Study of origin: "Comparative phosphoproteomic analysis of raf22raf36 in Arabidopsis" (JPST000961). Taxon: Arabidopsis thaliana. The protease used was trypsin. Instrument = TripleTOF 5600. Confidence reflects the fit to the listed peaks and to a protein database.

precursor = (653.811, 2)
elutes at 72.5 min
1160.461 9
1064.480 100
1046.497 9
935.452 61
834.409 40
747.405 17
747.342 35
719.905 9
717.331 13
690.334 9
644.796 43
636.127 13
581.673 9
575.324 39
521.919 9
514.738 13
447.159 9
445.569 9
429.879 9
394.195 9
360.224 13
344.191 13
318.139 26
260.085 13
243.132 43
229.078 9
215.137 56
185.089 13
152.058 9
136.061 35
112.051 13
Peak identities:
| m/z | ion |
|---|---|
| 215.137 | a2 |
| 243.132 | b2 |
| 360.224 | y3 |
| 575.324 | y6 |
| 644.796 | precursor-H2O^2 |
| 690.334 | y7 |
| 834.409 | y9 |
| 935.452 | y10 |
| 1064.480 | y11 |
Top hit: LEETSGDSGANVK [0.99]
Modified residues: none | Elemental formula: C52H87N15O24 | Monoisotopic mass: 1305.6048 Da | Matched intensity: 57% | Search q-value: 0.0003 | Measured neutral mass: 1305.607 Da | Residues the ladder does not order: L1-E2, S5-G6, S8-A10, N11-K13